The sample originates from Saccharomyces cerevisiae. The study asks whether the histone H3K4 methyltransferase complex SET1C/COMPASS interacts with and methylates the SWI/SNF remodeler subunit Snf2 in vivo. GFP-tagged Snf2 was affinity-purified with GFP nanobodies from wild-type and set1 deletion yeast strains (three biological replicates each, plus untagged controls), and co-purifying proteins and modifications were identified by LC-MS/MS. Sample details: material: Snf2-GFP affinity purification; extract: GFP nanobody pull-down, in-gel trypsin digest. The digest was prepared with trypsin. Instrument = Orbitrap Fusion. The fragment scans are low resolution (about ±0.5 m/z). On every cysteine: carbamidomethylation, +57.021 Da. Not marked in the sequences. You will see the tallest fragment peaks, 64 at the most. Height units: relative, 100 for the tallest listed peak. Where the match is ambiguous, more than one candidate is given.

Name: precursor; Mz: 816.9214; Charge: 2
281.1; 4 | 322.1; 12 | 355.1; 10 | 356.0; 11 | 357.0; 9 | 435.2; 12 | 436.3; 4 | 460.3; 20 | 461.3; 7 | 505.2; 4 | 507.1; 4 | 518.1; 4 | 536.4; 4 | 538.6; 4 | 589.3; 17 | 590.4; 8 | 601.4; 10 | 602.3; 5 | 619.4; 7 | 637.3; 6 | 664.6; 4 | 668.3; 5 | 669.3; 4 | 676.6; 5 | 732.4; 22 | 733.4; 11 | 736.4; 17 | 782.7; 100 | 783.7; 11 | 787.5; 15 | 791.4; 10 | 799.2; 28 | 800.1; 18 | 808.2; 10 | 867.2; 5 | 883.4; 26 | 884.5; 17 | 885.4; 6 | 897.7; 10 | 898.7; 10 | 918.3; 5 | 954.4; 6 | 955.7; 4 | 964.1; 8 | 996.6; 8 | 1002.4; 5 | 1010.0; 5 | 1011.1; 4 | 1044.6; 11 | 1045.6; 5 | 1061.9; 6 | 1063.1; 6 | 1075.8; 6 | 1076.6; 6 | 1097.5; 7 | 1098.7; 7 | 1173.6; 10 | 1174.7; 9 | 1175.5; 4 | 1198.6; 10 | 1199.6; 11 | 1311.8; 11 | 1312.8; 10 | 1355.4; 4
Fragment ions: b3 322.1 | b4 435.2 | b4+i 436.3 | y4 460.3 | y4+i 461.3 | b5-H2O 518.1 | b5 536.4 | y5 589.3 | y5+i 590.4 | b6-H2O 619.4 | b6 637.3 | b7-H2O 732.4 | b7-H2O+i 733.4 | y6 736.4 | p-H2O^2 808.2 | y7 883.4 | y7+i 884.5 | b8 897.7 | y8 996.6 | b9 1044.6 | b9+i 1045.6 | y9 1097.5 | b10 1173.6 | y10 1198.6 | y11 1311.8 | y11+i 1312.8
Peptide matches:
#1 [Formyl]-GHVITTIFFEPSTR	0.85
Molecular formula: C75H113N19O22
Intensity explained: 43%
Bond coverage: 8 of 13
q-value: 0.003
Organism: Saccharomyces cerevisiae
Measured neutral mass: 1631.828 Da